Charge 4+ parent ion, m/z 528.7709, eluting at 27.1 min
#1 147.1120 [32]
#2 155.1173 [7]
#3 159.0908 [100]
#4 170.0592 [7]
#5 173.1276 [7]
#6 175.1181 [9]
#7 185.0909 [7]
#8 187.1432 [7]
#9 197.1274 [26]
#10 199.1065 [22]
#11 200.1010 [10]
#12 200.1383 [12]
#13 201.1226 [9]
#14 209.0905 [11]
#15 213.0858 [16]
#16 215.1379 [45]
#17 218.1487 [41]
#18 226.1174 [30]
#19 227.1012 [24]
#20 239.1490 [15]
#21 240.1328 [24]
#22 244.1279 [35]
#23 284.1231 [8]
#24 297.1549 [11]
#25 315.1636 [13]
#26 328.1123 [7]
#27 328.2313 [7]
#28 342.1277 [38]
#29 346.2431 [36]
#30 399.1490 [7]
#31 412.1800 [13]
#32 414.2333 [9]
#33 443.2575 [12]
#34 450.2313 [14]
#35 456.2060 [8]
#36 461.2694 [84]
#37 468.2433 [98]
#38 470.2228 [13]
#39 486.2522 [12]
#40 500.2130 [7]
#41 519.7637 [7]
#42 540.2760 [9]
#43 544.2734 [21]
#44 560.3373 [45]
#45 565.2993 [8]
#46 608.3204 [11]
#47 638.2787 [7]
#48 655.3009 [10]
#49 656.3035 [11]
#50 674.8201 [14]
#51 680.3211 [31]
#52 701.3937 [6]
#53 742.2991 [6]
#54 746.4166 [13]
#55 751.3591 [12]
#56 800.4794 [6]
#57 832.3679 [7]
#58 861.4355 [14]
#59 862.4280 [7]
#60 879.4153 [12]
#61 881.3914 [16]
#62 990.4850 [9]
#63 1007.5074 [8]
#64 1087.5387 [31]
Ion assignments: y1 (147.1120); y2 (218.1487); y3 (346.2431); y4 (461.2694); y5 (560.3373); y6 (746.4166); y7 (861.4355); y8 (990.4850); y9 (1087.5387); y9²⁺ (544.2734); y10²⁺ (608.3204); b4 (486.2522); y2-H2O (200.1383); y2-NH3 (201.1226); y3-H2O (328.2313); y4-H2O (443.2575); b4-H2O (468.2433); b5-H2O (565.2993); b6-H2O (680.3211); b7-H2O (751.3591); b8-H2O (879.4153); b9-H2O (1007.5074); b12-H2O²⁺ (674.8201); a2 (215.1379); DP-CO internal (185.0909); PE-CO internal (199.1065); AQ internal (200.1010); PE-H2O internal (209.0905); DP internal (213.0858); PE internal (227.1012); KD internal (244.1279); PDA internal (284.1231); DKA internal (315.1636); DPD internal (328.1123); PED internal (342.1277); DPDA internal (399.1490); PDAQ internal (412.1800); VDKA internal (414.2333); KDPD internal (456.2060); KPED internal (470.2228); PDAQK internal (540.2760); PEDWVD internal (742.2991); Imm-W (159.0908)
Interpretation: EIKDPDAQKPEDWVDKAK (secure)
Modified residues: none
Elemental formula: C93H146N24O32
Monoisotopic mass: 2111.0535 Da
Error: +0.5 ppm
Cleavages seen: 11 of 17
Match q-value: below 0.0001
Source protein: Calreticulin (PHATRDRAFT_41172, B7GDH4)
Position in protein: 214-231
Taxon: Phaeodactylum tricornutum
Measured neutral mass: 2111.054 Da

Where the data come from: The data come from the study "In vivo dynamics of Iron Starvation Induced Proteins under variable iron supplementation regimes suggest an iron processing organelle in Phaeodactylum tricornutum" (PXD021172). Organism(s): Phaeodactylum tricornutum. Conditions of this sample: material: cells. The protease here was trypsin. Recorded on Q Exactive Plus.